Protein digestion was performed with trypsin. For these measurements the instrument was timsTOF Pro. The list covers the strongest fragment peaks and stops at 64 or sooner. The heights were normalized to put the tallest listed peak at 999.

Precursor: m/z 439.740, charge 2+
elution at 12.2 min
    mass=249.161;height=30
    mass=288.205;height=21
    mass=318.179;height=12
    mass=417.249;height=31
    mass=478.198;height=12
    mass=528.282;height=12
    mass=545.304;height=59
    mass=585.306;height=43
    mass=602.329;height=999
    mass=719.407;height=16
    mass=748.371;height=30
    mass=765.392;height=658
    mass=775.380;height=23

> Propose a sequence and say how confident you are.
LYGQELR
Estimated confidence: secure, 99%
Other contenders: none in contention

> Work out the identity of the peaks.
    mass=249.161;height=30 a2
    mass=288.205;height=21 y2
    mass=318.179;height=12 none
    mass=417.249;height=31 y3
    mass=478.198;height=12 internal YGQE
    mass=528.282;height=12 y4-NH3
    mass=545.304;height=59 y4
    mass=585.306;height=43 y5-NH3
    mass=602.329;height=999 y5
    mass=719.407;height=16 none
    mass=748.371;height=30 y6-NH3
    mass=765.392;height=658 y6
    mass=775.380;height=23 none

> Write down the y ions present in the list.
y2, y3, y4, y5 and y6.

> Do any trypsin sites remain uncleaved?
No missed sites.